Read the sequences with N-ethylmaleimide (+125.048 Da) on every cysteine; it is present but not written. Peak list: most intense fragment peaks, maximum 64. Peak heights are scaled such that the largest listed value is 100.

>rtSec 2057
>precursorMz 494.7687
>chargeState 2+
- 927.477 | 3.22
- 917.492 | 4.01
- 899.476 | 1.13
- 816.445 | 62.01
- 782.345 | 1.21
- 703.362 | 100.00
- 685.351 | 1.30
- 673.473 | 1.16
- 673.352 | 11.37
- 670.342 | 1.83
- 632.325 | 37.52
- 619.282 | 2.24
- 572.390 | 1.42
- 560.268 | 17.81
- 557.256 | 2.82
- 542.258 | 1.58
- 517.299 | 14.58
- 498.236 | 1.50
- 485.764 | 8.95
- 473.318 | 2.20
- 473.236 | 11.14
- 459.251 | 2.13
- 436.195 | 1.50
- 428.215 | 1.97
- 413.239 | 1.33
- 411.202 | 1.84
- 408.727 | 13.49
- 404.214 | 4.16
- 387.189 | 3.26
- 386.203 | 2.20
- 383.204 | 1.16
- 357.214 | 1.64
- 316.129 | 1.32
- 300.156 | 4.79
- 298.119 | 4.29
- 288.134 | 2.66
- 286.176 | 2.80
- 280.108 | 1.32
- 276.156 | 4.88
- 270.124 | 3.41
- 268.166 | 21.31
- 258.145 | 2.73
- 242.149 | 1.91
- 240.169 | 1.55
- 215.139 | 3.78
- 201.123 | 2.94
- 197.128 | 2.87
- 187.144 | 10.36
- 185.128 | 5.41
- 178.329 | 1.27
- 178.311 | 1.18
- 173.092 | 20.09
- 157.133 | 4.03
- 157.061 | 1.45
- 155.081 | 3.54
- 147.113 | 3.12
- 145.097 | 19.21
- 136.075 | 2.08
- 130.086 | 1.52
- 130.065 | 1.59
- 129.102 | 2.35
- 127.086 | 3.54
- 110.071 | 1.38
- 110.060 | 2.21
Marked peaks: 147.113 [y1 +K], 276.156 [y2 +E], 404.214 [y3 +Q], 517.299 [y4 +L], 632.325 [y5 +D], 703.362 [y6 +A], 816.445 [y7 +I], 408.727 [y7^2+], 917.492 [y8 +T], 459.251 [y8^2+], 173.092 [b2 +AT], 286.176 [b3 +I], 357.214 [b4 +A], 129.102 [y1-18], 130.086 [y1-17], 258.145 [y2-18], 386.203 [y3-18], 387.189 [y3-17], 685.351 [y6-18], 899.476 [y8-18], 155.081 [b2-18], 268.166 [b3-18], 145.097 [a2], 485.764 [precursor-18^2+], 157.133 [IA-28 internal], 185.128 [IA internal], 187.144 [TI-28 internal], 197.128 [TI-18 internal], 215.139 [TI internal], 242.149 [LQ internal], 300.156 [IAD internal], 413.239 [IADL internal], 428.215 [ADLQ internal]
Top hit: ATIADLQEK
Probability: 99%
Mods: none
Monoisotopic mass: 987.5237 Da
Mass error: -0.8 ppm
Matched intensity: 80%
Bonds covered: 8 of 8

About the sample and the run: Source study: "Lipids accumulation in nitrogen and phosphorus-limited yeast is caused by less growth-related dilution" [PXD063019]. Organisms in this study: Yarrowia lipolytica and Rhodotorula toruloides. Sample conditions: strain: IFO0880; material: cells; method: label-free data-dependent acquisition, Orbitrap Fusion Lumos. Peptides were generated by digestion with trypsin. Fragmentation: HCD.